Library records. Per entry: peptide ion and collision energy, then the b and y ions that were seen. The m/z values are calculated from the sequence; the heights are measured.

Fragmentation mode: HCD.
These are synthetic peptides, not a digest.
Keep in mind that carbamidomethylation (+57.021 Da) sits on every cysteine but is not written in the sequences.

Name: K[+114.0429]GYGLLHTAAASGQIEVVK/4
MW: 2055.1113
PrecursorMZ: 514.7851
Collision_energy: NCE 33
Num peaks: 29
147.11 539 y1
173.13 70 y3^2
246.18 440 y2
294.19 100 y5^2
300.17 120 b2
345.25 290 y3
442.24 120 b7^2
447.90 50 b13^3
463.23 120 b3
474.29 689 y4
492.77 250 b8^2
528.29 430 b9^2
563.80 979 b10^2
586.32 100 y17^3
587.38 999 y5
599.32 629 b11^2
605.33 60 y18^3
633.34 110 b5
642.84 250 b12^2
671.35 240 b13^2
715.43 220 y6
735.38 270 b14^2
746.42 130 b6
772.46 240 y7
791.92 60 b15^2
859.49 110 y8
883.48 70 b7
1126.60 80 b10
1197.64 40 b11

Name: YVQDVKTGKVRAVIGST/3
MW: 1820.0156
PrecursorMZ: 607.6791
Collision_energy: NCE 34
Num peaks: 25
120.07 999 y1
207.10 305 y2
263.14 500 b2
377.20 55 y4
391.20 139 b3
506.22 250 b4
544.82 28 y11^2
605.29 55 b5
608.87 166 y12^2
637.86 55 b11^2
658.41 222 y13^2
673.38 111 b12^2
703.41 111 y7
715.92 139 y14^2
722.92 222 b13^2
779.46 111 b14^2
779.95 500 y15^2
802.48 139 y8
807.97 194 b15^2
829.48 194 y16^2
851.49 139 b16^2
930.57 55 y9
987.59 250 y10
1088.64 333 y11
1216.74 111 y12

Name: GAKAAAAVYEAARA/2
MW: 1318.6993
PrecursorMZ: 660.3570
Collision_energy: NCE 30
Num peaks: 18
129.07 40 b2
257.16 60 b3
317.19 40 y3
328.20 200 b4
388.23 150 y4
399.24 450 b5
470.27 290 b6
517.27 100 y5
541.31 160 b7
596.33 90 y12^2
615.83 90 b13^2
640.38 120 b8
680.34 400 y6
779.40 400 y7
850.44 609 y8
921.48 889 y9
932.48 30 b10
992.52 999 y10

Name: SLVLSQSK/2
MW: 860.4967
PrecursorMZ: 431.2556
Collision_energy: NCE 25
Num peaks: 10
147.11 40 y1
201.12 679 b2
234.14 40 y2
300.19 170 b3
331.20 80 y6^2
362.20 30 y3
387.74 10 y7^2
449.24 340 y4
562.32 659 y5
661.39 999 y6

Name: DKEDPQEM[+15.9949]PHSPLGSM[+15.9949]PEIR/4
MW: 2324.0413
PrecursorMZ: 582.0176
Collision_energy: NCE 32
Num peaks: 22
175.12 60 y1
244.13 50 b2
257.65 140 y4^2
288.20 220 y2
331.17 40 y5^2
373.17 50 b3
417.25 60 y3
421.68 10 b7^2
488.20 210 b4
495.20 20 b8^2
514.30 999 y4
655.77 90 b11^2
661.33 30 y5
704.30 20 b12^2
713.31 20 b6
760.84 70 b13^2
789.35 130 b14^2
805.39 40 y7
832.86 60 b15^2
842.35 30 b7
989.39 10 b8
1310.53 10 b11

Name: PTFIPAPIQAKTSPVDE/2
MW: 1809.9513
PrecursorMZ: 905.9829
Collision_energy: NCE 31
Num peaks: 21
148.06 40 y1
199.11 210 b2
263.09 40 y2
346.18 999 b3
459.21 60 y4
459.26 270 b4
546.24 20 y5
556.31 30 b5
592.81 100 y11^2
627.35 60 b6
628.33 30 y12^2
676.86 110 y13^2
733.40 50 y14^2
775.38 90 y7
846.42 90 y8
974.48 50 y9
1087.56 20 y10
1184.62 270 y11
1255.65 50 y12
1352.71 899 y13
1465.79 40 y14

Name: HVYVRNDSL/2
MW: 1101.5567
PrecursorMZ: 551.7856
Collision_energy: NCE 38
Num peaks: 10
110.07 999 imm(H)
132.10 20 y1
219.13 30 y2
237.13 310 b2
400.20 20 b3
442.72 40 b7^2
604.30 50 y5
703.37 90 y6
866.44 879 y7
965.51 500 y8

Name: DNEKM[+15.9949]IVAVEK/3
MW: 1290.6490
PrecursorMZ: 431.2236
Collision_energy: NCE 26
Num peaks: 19
147.11 270 y1
223.63 30 y4^2
230.08 60 b2
273.17 40 y5^2
276.16 180 y2
317.63 60 b5^2
359.12 40 b3
374.17 20 b6^2
375.22 150 y3
446.26 999 y4
467.28 60 y8^2
487.21 110 b4
531.80 90 y9^2
545.33 320 y5
588.82 20 y10^2
634.25 260 b5
658.41 80 y6
747.33 310 b6
805.45 30 y7

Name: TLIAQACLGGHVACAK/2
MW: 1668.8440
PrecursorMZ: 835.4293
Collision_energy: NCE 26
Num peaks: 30
147.11 50 y1
215.14 649 b2
218.15 110 y2
328.22 380 b3
378.18 290 y3
399.26 280 b4
449.22 370 y4
527.32 160 b5
548.29 160 y5
572.27 40 y11^2
598.36 210 b6
636.30 210 y12^2
646.84 30 b13^2
671.82 969 y13^2
685.35 130 y6
728.36 999 y14^2
742.37 250 y7
758.39 70 b7
784.91 50 y15^2
799.39 749 y8
871.47 100 b8
912.47 340 y9
1072.50 769 y10
1122.57 110 b11
1143.54 789 y11
1221.64 190 b12
1271.60 360 y12
1292.68 140 b13
1342.64 440 y13
1455.72 40 y14

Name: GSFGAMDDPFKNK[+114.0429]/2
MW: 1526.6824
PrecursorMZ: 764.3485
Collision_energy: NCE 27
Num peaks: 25
145.06 20 b2
261.16 300 y1
292.13 40 b3
349.15 130 b4
375.20 300 y2
420.19 200 b5
503.29 230 y3
551.23 70 b6
554.76 40 y8^2
590.28 80 y9^2
618.79 120 y10^2
650.36 70 y4
666.26 70 b7
692.32 230 y11^2
735.84 170 y12^2
747.41 999 y5
781.28 170 b8
862.44 310 y6
977.47 509 y7
1025.40 60 b10
1108.51 529 y8
1153.50 80 b11
1179.55 200 y9
1236.57 290 y10
1267.54 120 b12

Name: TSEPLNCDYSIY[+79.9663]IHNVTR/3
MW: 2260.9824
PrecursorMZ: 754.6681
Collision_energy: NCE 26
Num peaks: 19
175.12 86 y1
189.09 86 b2
276.17 17 y2
318.13 17 b3
489.28 34 y4
491.73 103 y7^2
528.27 34 b5
591.79 121 y9^2
626.34 86 y5
673.32 86 y10^2
730.83 138 y11^2
810.85 172 y12^2
867.87 327 y13^2
924.41 121 y14^2
972.94 999 y15^2
982.45 34 y7
1080.97 34 y17^2
1095.53 34 y8
1182.57 69 y9